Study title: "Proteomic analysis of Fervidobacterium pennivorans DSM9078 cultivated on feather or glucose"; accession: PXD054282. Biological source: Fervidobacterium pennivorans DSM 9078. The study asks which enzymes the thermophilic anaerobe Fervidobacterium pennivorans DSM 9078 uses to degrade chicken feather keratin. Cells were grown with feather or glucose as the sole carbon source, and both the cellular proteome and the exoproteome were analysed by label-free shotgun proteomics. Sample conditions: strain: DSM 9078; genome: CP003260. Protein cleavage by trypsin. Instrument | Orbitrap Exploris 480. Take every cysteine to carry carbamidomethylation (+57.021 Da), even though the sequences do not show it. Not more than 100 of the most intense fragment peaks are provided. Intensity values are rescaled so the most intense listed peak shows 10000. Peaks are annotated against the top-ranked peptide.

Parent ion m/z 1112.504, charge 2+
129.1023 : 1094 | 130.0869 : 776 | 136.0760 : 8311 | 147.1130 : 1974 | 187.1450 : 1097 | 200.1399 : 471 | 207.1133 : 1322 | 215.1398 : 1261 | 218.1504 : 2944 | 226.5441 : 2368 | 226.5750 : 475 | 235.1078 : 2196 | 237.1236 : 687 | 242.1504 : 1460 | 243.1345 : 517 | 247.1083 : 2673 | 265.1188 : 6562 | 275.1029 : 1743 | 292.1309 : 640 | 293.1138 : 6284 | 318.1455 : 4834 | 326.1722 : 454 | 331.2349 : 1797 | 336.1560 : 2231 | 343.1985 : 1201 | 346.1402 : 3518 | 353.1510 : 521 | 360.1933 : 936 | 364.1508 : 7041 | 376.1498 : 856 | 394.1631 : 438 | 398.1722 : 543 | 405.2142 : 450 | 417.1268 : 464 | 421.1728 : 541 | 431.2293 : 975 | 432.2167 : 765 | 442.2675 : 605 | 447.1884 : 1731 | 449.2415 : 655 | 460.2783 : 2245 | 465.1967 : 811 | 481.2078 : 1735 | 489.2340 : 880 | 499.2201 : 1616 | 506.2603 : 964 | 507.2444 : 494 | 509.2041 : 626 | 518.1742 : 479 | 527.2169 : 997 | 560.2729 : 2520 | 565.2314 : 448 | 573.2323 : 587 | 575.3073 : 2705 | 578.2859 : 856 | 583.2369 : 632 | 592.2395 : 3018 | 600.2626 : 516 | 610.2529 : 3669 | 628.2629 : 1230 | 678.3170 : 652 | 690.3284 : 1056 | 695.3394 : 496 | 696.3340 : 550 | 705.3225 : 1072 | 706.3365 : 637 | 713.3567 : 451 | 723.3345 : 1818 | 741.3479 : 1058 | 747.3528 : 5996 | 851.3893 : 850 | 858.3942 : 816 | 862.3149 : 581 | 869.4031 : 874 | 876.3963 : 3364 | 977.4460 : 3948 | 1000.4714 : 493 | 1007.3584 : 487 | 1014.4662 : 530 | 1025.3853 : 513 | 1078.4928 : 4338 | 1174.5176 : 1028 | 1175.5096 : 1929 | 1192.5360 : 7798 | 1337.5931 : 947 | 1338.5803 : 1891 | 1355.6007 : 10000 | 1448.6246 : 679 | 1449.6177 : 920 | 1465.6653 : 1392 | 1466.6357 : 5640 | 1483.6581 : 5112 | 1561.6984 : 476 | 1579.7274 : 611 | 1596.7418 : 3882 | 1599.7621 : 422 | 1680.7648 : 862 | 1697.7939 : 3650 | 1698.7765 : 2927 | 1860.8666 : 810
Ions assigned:
y1-H2O: 129.1023
y1-NH3: 130.0869
Y immonium: 136.0760
y1: 147.1130
internal TL-CO: 187.1450
y2-H2O: 200.1399
internal YA-CO: 207.1133
internal TL: 215.1398
y2: 218.1504
internal YA: 235.1078
internal LQ: 242.1504
internal EL: 243.1345
a2: 265.1188
b2-H2O: 275.1029
internal QY: 292.1309
b2: 293.1138
y3: 331.2349
a3: 336.1560
internal TLQ: 343.1985
b3-H2O: 346.1402
b3: 364.1508
internal YAY: 398.1722
internal LQY: 405.2142
internal EGDD: 417.1268
y4-H2O: 442.2675
internal AYTL: 449.2415
y4: 460.2783
a4: 499.2201
internal YTLQ: 506.2603
b4-H2O: 509.2041
b4: 527.2169
y5: 575.3073
b5-H2O: 610.2529
b5: 628.2629
y6: 690.3284
a6: 713.3567
b6-H2O: 723.3345
b6: 741.3479
y7: 747.3528
b7-H2O: 851.3893
y8-H2O: 858.3942
b7: 869.4031
y8: 876.3963
y9: 977.4460
b8-H2O: 1014.4662
y10: 1078.4928
y11-H2O: 1174.5176
y11-NH3: 1175.5096
y11: 1192.5360
y12-H2O: 1337.5931
y12-NH3: 1338.5803
y12: 1355.6007
y13-NH3: 1466.6357
y13: 1483.6581
y14-NH3: 1579.7274
y14: 1596.7418
y15-NH3: 1680.7648
y15: 1697.7939
y16: 1860.8666
Putative peptide: EYAYTLQYNTTEGDDELAK
Estimated confidence: very high, 99%
Elemental formula: C97H142N22O38; Calculated mass: 2222.9855 Da; Intensity explained: 76%; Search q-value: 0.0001; Source protein: Transcriptional regulator with HTH domain and aminotransferase domain (Ferpe_0343, H9UAE1); Position in protein: 60-78; Precursor neutral mass: 2222.993 Da